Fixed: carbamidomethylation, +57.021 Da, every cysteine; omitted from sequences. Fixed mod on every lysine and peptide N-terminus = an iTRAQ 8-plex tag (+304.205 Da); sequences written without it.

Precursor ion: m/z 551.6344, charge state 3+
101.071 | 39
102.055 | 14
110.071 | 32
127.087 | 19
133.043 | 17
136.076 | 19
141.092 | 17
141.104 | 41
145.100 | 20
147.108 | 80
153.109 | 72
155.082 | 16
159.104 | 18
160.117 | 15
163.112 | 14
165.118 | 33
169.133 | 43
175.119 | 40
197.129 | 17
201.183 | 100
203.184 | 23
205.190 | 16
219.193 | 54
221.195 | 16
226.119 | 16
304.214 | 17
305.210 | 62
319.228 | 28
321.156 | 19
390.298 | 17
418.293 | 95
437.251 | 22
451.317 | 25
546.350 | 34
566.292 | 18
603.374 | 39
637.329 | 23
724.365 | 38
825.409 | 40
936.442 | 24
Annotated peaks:
* 101.071 = imm Q
* 102.055 = imm E
* 136.076 = imm Y
* 175.119 = y1+
* 305.210 = intact tag
* 321.156 = y2-NH3+
* 390.298 = a1+
* 418.293 = b1+
* 437.251 = y3+
* 546.350 = b2+
* 566.292 = y4+
* 603.374 = b3+
* 637.329 = y5+
* 724.365 = y6+
* 825.409 = y7+
* 936.442 = y8-NH3+
Putative peptide: LQGPQTSAEVYR
Match confidence: 0.99
Not ruled out: -
Mods: only the fixed ones; Formula: C65[13C]7H117N20[15N]O23; Calculated monoisotopic mass: 1651.8836 Da; Share of listed intensity explained: 42%; Neutral mass: 1651.881 Da

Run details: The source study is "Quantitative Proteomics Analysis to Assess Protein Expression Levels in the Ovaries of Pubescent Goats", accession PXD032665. organism=Capra hircus. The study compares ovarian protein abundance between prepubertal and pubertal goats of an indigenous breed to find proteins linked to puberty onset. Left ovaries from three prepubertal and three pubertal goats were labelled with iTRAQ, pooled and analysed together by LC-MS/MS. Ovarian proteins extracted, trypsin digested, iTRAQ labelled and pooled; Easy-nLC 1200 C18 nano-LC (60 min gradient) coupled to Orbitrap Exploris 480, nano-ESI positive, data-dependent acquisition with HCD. Experimental condition: strain: Anhui white goat; material: ovary; itraq mix: prepubertal and pubertal ovaries. The digestion used trypsin.